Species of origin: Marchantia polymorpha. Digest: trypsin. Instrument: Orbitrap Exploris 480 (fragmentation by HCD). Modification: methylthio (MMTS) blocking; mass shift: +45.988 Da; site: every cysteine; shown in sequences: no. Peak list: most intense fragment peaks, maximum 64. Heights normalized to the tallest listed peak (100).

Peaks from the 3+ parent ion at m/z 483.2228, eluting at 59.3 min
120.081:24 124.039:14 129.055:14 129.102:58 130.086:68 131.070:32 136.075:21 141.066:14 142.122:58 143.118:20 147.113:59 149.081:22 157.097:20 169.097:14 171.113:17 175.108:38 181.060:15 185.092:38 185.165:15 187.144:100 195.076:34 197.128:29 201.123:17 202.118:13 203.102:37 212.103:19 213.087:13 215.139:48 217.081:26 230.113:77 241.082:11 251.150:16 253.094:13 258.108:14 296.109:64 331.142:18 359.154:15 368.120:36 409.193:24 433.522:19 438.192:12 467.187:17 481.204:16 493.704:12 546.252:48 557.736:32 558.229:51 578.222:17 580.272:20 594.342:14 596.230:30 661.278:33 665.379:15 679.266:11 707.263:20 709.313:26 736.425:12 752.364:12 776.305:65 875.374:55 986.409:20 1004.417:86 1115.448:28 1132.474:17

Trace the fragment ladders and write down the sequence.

The precursor's neutral mass is 1446.647 Da, given m/z 483.2228 and charge 3+.

y series, reading in from the C-terminus, initial value water plus a proton (19.018):
y1 147.113: +128.095 = K
y2 296.109: +148.996 = C(+45.99)
y3 409.193: +113.084 = L/I
y4 546.252: +137.059 = H
y5 661.278: +115.026 = D
y6 776.305: +115.027 = D
y7 875.374: +99.069 = V
y8 1004.417: +129.043 = E
y9 1132.474: +128.057 = Q
Subtracting the last y ion from MH+: 315.18 = a stretch of undetermined residues

The steps fix {315.18}QEVDDHLCK, where a mass stands for residues that they leave open. I and L are not distinguished.

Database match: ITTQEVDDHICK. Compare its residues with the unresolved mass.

ITT weighs 315.179, for the gap of 315.18.
Calculated mass 1446.648 Da; observed 1446.647 Da.

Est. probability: 99%
Ion assignments: 147.113: y1 | 296.109: y2 | 409.193: y3 | 546.252: y4 | 661.278: y5 | 331.142: y5²⁺ | 776.305: y6 | 875.374: y7 | 438.192: y7²⁺ | 1004.417: y8 | 1132.474: y9 | 215.139: b2 | 129.102: y1-H2O | 130.086: y1-NH3 | 986.409: y8-H2O | 493.704: y8-H2O²⁺ | 1115.448: y9-NH3 | 557.736: y9-H2O²⁺ | 558.229: y9-NH3²⁺ | 197.128: b2-H2O | 187.144: a2 | 175.108: int. TT-CO | 185.092: int. TT-H2O | 202.118: int. TQ-CO | 203.102: int. TT | 212.103: int. TQ-H2O | 230.113: int. TQ | 251.150: int. HI | 253.094: int. DH | 258.108: int. QE | 359.154: int. TQE | 368.120: int. DDH | 467.187: int. VDDH | 481.204: int. DDHI